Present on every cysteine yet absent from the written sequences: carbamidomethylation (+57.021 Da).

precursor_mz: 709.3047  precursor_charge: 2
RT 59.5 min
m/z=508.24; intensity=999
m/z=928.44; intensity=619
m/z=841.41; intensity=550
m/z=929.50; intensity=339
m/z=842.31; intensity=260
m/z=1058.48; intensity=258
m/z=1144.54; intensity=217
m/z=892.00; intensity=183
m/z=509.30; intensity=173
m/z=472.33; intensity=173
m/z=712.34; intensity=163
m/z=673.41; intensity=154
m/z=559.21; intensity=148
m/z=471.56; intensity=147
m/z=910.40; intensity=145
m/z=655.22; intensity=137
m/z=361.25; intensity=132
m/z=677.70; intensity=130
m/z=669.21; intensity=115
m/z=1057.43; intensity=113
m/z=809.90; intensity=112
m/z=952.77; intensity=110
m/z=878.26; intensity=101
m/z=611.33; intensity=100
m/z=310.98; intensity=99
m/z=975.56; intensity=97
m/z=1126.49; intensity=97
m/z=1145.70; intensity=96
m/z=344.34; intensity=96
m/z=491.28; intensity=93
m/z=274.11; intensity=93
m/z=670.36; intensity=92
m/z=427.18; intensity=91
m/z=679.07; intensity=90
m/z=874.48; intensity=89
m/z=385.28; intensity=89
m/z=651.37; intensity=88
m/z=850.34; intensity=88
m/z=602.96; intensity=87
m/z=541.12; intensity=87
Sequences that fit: {"SGESESEGFFWR": 0.99}
Mods: none | Precursor mass error: +0.2 ppm | Share of listed intensity explained: 62% | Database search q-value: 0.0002 | Measured neutral mass: 1416.595 Da
Peak labels: y3 508.24 | y7 928.44 | y6 841.41 | y7+i 929.50 | y6+i 842.31 | y9 1144.54 | y3+i 509.30 | y5 712.34 | b6-18 559.21 | b9 910.40 | y4 655.22 | y2 361.25 | b10 or y8 1057.43 | y9-18 1126.49 | y9+i 1145.70 | y3-17 491.28 | b3 274.11

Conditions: The sample under study is from Sus scrofa domesticus. Conditions of this sample: strain: Pietrain; material: ejaculated spermatozoa; health: mature fertile; fraction: gel band 3; extract: SDS extraction, SDS-PAGE in-gel tryptic digest. The sample was digested using trypsin. Acquisition: CID on LTQ Orbitrap Velos. Expect fragment mass errors of up to 0.5 m/z.